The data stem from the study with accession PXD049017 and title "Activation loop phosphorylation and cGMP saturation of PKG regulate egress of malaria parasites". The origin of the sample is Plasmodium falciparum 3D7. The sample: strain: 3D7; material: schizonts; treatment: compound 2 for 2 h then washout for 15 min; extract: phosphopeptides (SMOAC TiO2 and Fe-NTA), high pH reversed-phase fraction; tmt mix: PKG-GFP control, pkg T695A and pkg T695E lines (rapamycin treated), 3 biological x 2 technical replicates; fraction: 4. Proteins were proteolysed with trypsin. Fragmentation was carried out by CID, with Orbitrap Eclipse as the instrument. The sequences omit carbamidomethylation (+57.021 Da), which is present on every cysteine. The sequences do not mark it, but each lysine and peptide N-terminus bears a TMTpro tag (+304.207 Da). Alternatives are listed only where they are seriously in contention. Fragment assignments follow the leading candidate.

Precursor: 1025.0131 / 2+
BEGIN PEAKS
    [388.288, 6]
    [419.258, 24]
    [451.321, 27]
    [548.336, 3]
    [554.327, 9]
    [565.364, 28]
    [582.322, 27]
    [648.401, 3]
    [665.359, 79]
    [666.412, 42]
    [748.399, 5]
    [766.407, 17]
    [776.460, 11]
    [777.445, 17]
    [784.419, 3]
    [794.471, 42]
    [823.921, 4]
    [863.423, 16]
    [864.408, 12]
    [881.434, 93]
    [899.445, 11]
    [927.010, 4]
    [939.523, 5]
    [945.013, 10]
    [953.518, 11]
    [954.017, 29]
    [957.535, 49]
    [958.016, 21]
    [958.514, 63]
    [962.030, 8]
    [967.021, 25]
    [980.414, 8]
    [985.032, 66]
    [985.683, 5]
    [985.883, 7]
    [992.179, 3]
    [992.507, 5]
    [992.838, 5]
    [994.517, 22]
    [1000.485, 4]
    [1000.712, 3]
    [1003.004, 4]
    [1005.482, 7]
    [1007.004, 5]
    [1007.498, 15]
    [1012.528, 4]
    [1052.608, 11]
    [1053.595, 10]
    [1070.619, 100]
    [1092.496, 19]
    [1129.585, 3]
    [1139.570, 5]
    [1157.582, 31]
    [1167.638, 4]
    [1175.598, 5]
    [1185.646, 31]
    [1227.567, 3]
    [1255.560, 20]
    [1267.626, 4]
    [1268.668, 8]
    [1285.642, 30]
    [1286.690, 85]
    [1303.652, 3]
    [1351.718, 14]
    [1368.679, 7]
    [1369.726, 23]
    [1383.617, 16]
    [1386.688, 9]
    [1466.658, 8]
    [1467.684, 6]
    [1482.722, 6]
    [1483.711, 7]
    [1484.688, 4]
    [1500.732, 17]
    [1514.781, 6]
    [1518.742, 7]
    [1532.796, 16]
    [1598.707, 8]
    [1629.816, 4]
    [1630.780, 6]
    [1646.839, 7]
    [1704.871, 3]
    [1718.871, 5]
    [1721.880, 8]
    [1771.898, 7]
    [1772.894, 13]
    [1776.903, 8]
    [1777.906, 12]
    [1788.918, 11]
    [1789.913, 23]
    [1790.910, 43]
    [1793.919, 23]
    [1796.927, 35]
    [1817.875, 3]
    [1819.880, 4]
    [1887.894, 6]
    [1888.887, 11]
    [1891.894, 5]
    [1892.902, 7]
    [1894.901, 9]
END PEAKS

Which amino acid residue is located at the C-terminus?
K = lysine.

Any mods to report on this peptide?
Yes, specifically phosphorylation on T3.

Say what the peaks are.
451.321 → y1 +K
565.364 → y2 +N
666.412 → y3 +T
794.471 → y4 +Q
957.535 → y5 +Y
1070.619 → y6 +L
1185.646 → y7 +D
1286.690 → y8 +T
1630.780 → y10 +YT(+79.97)
419.258 → b1 +N
582.322 → b2 +Y
1092.496 → b6
1255.560 → b7 +Y
1383.617 → b8 +Q
1598.707 → b10 +TN
548.336 → y2-NH3
648.401 → y3-H2O
776.460 → y4-H2O
777.445 → y4-NH3
939.523 → y5-H2O
1052.608 → y6-H2O
1053.595 → y6-NH3
1167.638 → y7-H2O
1369.726 → y9-H3PO4
1532.796 → y10-H3PO4
665.359 → b3-H3PO4
766.407 → b4-H3PO4
881.434 → b5-H3PO4
994.517 → b6-H3PO4
1157.582 → b7-H3PO4
1285.642 → b8-H3PO4
1386.688 → b9-H3PO4
1466.658 → b9-H2O
1500.732 → b10-H3PO4
554.327 → a2
1227.567 → a7

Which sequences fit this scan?
NYT(+79.97)TDLYQTNK, probable; else NYTT(+79.97)DLYQTNK, outside chance